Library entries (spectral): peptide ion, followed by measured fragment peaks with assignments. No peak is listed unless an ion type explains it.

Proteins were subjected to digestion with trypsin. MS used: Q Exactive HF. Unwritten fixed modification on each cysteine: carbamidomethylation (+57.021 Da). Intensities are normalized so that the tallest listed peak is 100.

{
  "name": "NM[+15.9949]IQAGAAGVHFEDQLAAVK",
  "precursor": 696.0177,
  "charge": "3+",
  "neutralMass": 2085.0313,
  "peak_list": [[101.071,5,"Q immonium"],[110.071,5,"H immonium"],[120.081,22,"F immonium"],[129.102,19,"y_1-H2O"],[130.086,6,"y_1-NH3"],[147.113,26,"y_1"],[185.128,4,"int(LA)"],[198.087,14,"b_2-CH4SO"],[200.103,4,"int(QA)"],[242.149,5,"int(IQ)"],[245.059,11,"b_2-NH3"],[246.181,15,"y_2"],[262.085,100,"b_2"],[277.118,10,"int(FE)"],[311.171,15,"b_3-CH4SO"],[317.218,11,"y_3"],[358.143,4,"b_3-NH3"],[375.169,16,"b_3"],[388.255,6,"y_4"],[579.299,13,"y_10^2"],[629.395,6,"y_6"],[657.349,5,"y_12^2"],[692.862,4,"y_13^2"],[693.363,6,"y_13^2 iso1"],[756.895,19,"y_15^2"],[757.393,20,"y_15^2 iso1"],[792.413,30,"y_16^2"],[847.926,21,"y_17-NH3^2"],[856.443,4,"y_17^2"],[873.465,4,"y_8"],[912.980,12,"y_18^2"],[1020.536,16,"y_9"],[1157.594,16,"y_10"],[1384.710,5,"y_13"]]
}
Reliability: 99%

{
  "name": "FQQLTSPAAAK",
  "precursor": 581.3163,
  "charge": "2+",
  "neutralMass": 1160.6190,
  "peak_list": [[101.071,8,"Q immonium"],[120.081,100,"F immonium"],[129.102,42,"y_1-H2O"],[130.086,14,"y_1-NH3"],[147.112,27,"y_1"],[187.144,8,"int(LT-CO)"],[197.128,7,"int(LT-H2O)"],[201.123,8,"y_2-NH3"],[215.138,7,"int(LT)"],[218.149,7,"y_2"],[240.134,6,"int(PAA)"],[256.128,5,"int(SPA)"],[259.107,8,"b_2-NH3"],[276.134,32,"b_2"],[289.187,4,"y_3"],[404.191,17,"b_3"],[457.277,33,"y_5"],[498.776,5,"y_10-H2O^2"],[544.309,24,"y_6"],[645.356,26,"y_7"],[758.441,30,"y_8"],[869.469,13,"y_9-NH3"],[886.497,24,"y_9"]]
}
Reliability: 99%

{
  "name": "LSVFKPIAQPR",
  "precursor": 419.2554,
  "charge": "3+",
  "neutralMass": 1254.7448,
  "peak_list": [[120.081,47,"F immonium"],[158.092,3,"y_1-NH3"],[159.112,10,"int(SV-CO)"],[173.128,27,"a_2"],[175.119,16,"y_1"],[183.112,2,"b_2-H2O"],[183.149,5,"int(PI-CO)"],[187.107,6,"int(SV)"],[201.123,13,"b_2"],[211.144,1,"int(PI)"],[255.146,2,"y_2-NH3"],[272.172,7,"y_2"],[276.170,21,"int(FK)"],[282.181,1,"b_3-H2O"],[341.204,9,"y_6^2"],[405.252,4,"y_7^2"],[471.267,10,"y_4"],[528.321,2,"y_9^2"],[571.836,10,"y_10^2"],[584.349,4,"y_5"],[664.375,3,"y_6-NH3"],[681.403,100,"y_6"],[809.496,5,"y_7"],[956.566,6,"y_8"]]
}
Reliability: 99%

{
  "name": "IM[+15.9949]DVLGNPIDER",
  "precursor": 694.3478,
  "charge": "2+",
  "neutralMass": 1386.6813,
  "peak_list": [[175.118,20,"y_1"],[197.128,9,"b_2-CH4SO"],[261.126,36,"b_2"],[263.068,27,"int(M[+15.9949]D)"],[304.160,58,"y_2"],[312.154,4,"b_3-CH4SO"],[325.187,3,"int(NPI)"],[328.185,3,"int(DVL)"],[362.136,27,"int(M[+15.9949]DV)"],[376.152,57,"b_3"],[419.186,8,"y_3"],[447.225,30,"a_4"],[475.220,33,"b_4"],[629.323,46,"y_5"],[662.346,9,"parent-CH4SO^2"],[726.334,3,"y_6-NH3"],[743.364,10,"y_6"],[759.365,3,"b_7"],[800.386,100,"y_7"],[913.470,86,"y_8"],[1012.537,23,"y_9"],[1127.565,73,"y_10"],[1274.589,3,"y_11"]]
}
Reliability: 99%

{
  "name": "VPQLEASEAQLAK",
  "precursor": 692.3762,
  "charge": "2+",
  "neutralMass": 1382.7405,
  "peak_list": [[101.071,35,"Q immonium"],[102.055,13,"E immonium"],[129.102,73,"y_1-H2O"],[130.086,30,"y_1-NH3"],[147.112,39,"y_1"],[169.133,33,"a_2"],[197.128,29,"b_2"],[201.122,32,"y_2-NH3"],[218.150,11,"y_2"],[325.186,15,"b_3"],[329.142,9,"int(EAQ)"],[331.232,13,"y_3"],[339.201,15,"int(PQL)"],[438.269,12,"b_4"],[468.245,9,"int(PQLE)"],[530.329,10,"y_5"],[634.324,11,"y_12-NH3^2"],[642.841,100,"y_12^2"],[683.862,16,"parent-NH3^2"],[746.401,12,"y_7"],[817.436,51,"y_8"],[946.479,49,"y_9"],[1059.558,75,"y_10"],[1187.618,15,"y_11"]]
}
Reliability: 99%

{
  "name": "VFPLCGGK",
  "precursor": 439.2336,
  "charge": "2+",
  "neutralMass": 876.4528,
  "peak_list": [[120.081,80,"F immonium"],[129.102,8,"y_1-H2O"],[130.086,2,"y_1-NH3"],[133.043,2,"C(cam) immonium"],[147.112,4,"y_1"],[183.149,15,"int(PL-CO)"],[204.134,1,"y_2"],[211.143,9,"int(PL)"],[218.059,1,"int(CG)"],[219.149,74,"a_2"],[247.143,11,"b_2"],[261.155,8,"y_3"],[275.080,3,"int(CGG)"],[316.164,47,"y_6^2"],[371.174,12,"int(PLC)"],[389.698,2,"y_7^2"],[403.175,1,"y_4-H2O"],[404.157,2,"y_4-NH3"],[421.185,44,"y_4"],[428.195,4,"int(PLCG)"],[485.216,3,"int(PLCGG)"],[534.269,25,"y_5"],[631.321,100,"y_6"],[778.389,5,"y_7"]]
}
Reliability: 99%